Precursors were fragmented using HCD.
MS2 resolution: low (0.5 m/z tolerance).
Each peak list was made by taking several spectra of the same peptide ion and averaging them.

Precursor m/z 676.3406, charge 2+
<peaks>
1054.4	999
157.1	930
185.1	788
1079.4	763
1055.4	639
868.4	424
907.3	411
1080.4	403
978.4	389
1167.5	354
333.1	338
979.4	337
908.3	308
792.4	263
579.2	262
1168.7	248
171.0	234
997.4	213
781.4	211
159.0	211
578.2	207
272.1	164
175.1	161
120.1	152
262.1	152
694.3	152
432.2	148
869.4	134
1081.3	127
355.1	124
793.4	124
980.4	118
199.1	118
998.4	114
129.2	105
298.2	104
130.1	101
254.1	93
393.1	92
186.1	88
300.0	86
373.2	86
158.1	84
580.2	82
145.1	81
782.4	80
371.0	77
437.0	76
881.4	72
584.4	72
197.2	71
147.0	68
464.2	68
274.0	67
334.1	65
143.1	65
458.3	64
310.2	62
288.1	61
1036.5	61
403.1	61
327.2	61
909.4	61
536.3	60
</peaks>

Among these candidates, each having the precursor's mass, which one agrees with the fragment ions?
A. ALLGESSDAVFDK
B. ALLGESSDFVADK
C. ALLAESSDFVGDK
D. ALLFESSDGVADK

Answer: B (ALLGESSDFVADK). Count of matched b and y ions: 13 for A, 15 for B, 7 for C and 10 for D.

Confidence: 99%
Peak annotations:
- immonium F, 120.1
- y1, 147.0
- a2, 157.1
- b2, 185.1
- y2, 262.1
- b3, 298.2
- a4, 327.2
- y3, 333.1
- b4, 355.1
- y4, 432.2
- y5, 579.2
- y5 iso1, 580.2
- y11(2+), 584.4
- y6, 694.3
- y7, 781.4
- y7 iso1, 782.4
- y8, 868.4
- y8 iso1, 869.4
- y9, 997.4
- y9 iso1, 998.4
- y10-H2O, 1036.5
- y10, 1054.4
- y10 iso1, 1055.4
- y11, 1167.5
- y11 iso1, 1168.7